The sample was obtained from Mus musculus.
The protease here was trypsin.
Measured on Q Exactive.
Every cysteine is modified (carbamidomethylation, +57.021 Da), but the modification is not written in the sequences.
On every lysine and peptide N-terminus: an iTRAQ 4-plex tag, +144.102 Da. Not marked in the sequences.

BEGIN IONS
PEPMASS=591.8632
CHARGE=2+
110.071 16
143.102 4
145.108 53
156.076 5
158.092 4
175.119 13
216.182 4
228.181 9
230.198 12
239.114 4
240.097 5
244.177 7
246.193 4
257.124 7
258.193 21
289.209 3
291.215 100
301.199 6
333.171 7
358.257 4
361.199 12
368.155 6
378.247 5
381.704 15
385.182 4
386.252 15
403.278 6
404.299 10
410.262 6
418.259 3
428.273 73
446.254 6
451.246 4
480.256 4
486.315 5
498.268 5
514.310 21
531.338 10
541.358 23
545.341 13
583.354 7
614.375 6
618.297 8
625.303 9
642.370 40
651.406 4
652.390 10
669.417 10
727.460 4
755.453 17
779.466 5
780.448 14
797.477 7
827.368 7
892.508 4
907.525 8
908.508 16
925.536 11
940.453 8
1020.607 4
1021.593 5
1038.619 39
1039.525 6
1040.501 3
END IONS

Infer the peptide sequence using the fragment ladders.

The precursor ion at m/z 591.8632 carries charge 2+, so its neutral mass is 1181.712 Da.

Starting from water plus a proton (19.018), the y series reads from the C-terminus:
y1 291.215: +272.197 = K(+144.10)
y2 428.273: +137.058 = H
y3 541.358: +113.085 = L/I
y4 669.417: +128.059 = Q
y5 797.477: +128.060 = Q
y6 925.536: +128.059 = Q
Subtract the last y ion from the whole peptide (MH+): 257.18 = L/I with the terminal +144.10

b series, read from the N-terminus, starting from a proton (1.007):
b1 258.193: +257.186 = L/I with the terminal +144.10
b2 386.252: +128.059 = Q
b3 514.310: +128.058 = Q
b4 642.370: +128.060 = Q
b5 755.453: +113.083 = L/I
b6 892.508: +137.055 = H
From the end of the b ladder to the whole peptide (MH+, less water): 272.20 = K(+144.10)

Peptide matched to the spectrum: LQQQLHK, computed mass 1181.712 Da. Caveat: nothing in these steps tells L from I.

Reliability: almost certain
Fragment assignments:
m/z 110.071: Imm-H
m/z 145.108: whole tag
m/z 230.198: a1
m/z 257.124: internal QQ
m/z 258.193: b1
m/z 291.215: y1
m/z 358.257: a2
m/z 385.182: internal QQQ
m/z 386.252: b2
m/z 410.262: y2-H2O
m/z 428.273: y2
m/z 486.315: a3
m/z 498.268: internal QQQL
m/z 514.310: b3
m/z 541.358: y3
m/z 583.354: precursor-NH3(2+)
m/z 614.375: a4
m/z 642.370: b4
m/z 651.406: y4-H2O
m/z 652.390: y4-NH3
m/z 669.417: y4
m/z 727.460: a5
m/z 755.453: b5
m/z 780.448: y5-NH3
m/z 797.477: y5
m/z 892.508: b6
m/z 908.508: y6-NH3
m/z 925.536: y6